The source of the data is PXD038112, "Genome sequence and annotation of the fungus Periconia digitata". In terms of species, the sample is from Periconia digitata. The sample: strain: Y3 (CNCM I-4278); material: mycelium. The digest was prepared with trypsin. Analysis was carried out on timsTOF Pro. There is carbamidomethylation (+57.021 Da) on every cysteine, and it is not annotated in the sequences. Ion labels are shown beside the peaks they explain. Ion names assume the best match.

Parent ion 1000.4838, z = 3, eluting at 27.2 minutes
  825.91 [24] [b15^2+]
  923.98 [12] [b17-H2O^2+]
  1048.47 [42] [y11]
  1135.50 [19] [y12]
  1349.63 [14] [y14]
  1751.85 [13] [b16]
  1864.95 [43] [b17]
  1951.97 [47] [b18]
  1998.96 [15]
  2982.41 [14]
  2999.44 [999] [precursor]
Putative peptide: IQTDHIGHTGYINTVTISPDGSLCASGGK
How sure: weak
Other possibilities: none found
Observed mass: 2998.430 Da